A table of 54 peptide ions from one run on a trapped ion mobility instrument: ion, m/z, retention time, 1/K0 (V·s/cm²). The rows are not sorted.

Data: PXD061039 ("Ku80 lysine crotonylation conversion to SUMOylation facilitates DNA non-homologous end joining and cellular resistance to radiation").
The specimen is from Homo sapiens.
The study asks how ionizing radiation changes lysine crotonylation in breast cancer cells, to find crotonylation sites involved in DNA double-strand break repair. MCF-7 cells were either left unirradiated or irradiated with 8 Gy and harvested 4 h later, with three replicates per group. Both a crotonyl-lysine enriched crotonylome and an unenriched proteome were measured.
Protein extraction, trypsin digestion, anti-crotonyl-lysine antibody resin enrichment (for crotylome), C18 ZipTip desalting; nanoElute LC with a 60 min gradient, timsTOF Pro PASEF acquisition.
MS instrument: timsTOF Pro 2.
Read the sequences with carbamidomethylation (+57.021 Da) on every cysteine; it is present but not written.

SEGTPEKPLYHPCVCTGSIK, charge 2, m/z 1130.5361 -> 1/K0 1.221, RT 18.4 min
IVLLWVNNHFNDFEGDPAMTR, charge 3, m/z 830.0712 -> 1/K0 0.968, RT 70.9 min
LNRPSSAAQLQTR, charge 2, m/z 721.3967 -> 1/K0 1.005, RT 7.0 min
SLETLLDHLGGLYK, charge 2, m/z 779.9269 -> 1/K0 1.086, RT 72.5 min
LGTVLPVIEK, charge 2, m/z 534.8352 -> 1/K0 0.861, RT 41.2 min
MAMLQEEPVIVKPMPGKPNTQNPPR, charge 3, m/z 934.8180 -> 1/K0 1.011, RT 36.2 min
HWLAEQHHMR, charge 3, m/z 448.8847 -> 1/K0 0.784, RT 4.2 min
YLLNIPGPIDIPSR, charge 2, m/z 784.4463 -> 1/K0 1.060, RT 71.9 min
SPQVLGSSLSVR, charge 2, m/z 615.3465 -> 1/K0 0.932, RT 28.5 min
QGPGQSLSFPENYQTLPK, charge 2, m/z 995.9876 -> 1/K0 1.176, RT 46.1 min
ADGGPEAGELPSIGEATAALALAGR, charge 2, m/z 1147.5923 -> 1/K0 1.285, RT 77.1 min
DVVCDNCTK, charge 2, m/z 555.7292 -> 1/K0 0.867, RT 4.8 min
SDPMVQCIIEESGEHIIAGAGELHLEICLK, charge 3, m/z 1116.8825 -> 1/K0 1.313, RT 82.2 min
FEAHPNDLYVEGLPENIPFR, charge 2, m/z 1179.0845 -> 1/K0 1.292, RT 63.6 min
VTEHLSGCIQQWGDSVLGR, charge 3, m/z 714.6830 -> 1/K0 0.906, RT 51.2 min
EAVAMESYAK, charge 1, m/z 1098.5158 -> 1/K0 1.055, RT 13.1 min
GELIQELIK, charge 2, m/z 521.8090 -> 1/K0 0.869, RT 47.5 min
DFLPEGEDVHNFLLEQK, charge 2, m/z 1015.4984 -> 1/K0 1.210, RT 62.7 min
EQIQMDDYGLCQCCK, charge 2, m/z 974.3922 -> 1/K0 1.116, RT 32.5 min
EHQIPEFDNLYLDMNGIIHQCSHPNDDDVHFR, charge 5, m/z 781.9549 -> 1/K0 0.970, RT 65.2 min
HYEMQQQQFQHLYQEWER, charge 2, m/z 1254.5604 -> 1/K0 1.278, RT 42.9 min
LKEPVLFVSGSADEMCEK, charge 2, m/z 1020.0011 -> 1/K0 1.201, RT 41.1 min
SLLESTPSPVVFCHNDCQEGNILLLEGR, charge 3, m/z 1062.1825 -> 1/K0 1.089, RT 69.2 min
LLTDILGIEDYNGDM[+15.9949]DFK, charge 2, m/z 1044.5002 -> 1/K0 1.208, RT 75.9 min
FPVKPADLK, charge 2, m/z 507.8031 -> 1/K0 0.899, RT 17.0 min
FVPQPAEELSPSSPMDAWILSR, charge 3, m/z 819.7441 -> 1/K0 0.968, RT 77.2 min
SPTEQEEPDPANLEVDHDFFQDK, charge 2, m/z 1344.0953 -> 1/K0 1.324, RT 49.7 min
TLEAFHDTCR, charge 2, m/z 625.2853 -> 1/K0 0.952, RT 9.1 min
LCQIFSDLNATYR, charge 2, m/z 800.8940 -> 1/K0 1.073, RT 50.9 min
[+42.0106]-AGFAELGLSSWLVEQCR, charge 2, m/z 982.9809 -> 1/K0 1.258, RT 88.3 min
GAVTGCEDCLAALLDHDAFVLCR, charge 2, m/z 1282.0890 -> 1/K0 1.341, RT 76.9 min
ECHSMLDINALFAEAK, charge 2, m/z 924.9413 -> 1/K0 1.145, RT 65.6 min
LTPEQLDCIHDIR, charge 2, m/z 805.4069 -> 1/K0 1.121, RT 32.9 min
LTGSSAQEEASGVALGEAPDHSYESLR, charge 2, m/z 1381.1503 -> 1/K0 1.333, RT 36.1 min
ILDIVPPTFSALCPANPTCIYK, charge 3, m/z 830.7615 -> 1/K0 0.951, RT 80.1 min
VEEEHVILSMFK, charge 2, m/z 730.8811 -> 1/K0 1.060, RT 47.9 min
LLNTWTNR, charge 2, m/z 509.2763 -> 1/K0 0.858, RT 20.0 min
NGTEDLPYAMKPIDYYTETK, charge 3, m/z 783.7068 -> 1/K0 0.932, RT 49.6 min
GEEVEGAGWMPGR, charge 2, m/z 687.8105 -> 1/K0 0.966, RT 29.2 min
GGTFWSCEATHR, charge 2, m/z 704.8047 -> 1/K0 0.989, RT 14.5 min
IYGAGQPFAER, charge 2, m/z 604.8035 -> 1/K0 0.920, RT 21.3 min
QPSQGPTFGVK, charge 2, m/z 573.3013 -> 1/K0 0.862, RT 12.7 min
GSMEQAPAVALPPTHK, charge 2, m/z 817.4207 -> 1/K0 1.090, RT 23.1 min
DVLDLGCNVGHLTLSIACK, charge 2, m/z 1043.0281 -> 1/K0 1.307, RT 69.3 min
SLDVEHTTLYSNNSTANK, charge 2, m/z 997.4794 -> 1/K0 1.183, RT 20.5 min
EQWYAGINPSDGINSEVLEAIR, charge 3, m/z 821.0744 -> 1/K0 1.019, RT 76.3 min
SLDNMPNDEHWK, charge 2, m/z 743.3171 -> 1/K0 0.999, RT 17.8 min
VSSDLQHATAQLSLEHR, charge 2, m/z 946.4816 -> 1/K0 1.155, RT 24.0 min
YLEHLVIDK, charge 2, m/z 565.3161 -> 1/K0 0.902, RT 24.1 min
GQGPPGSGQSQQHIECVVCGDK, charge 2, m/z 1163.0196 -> 1/K0 1.201, RT 16.5 min
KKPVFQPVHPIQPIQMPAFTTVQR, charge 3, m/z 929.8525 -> 1/K0 1.028, RT 47.7 min
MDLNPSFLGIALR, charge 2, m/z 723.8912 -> 1/K0 1.014, RT 77.0 min
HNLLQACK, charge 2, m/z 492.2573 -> 1/K0 0.847, RT 5.0 min
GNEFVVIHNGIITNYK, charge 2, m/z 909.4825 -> 1/K0 1.190, RT 42.2 min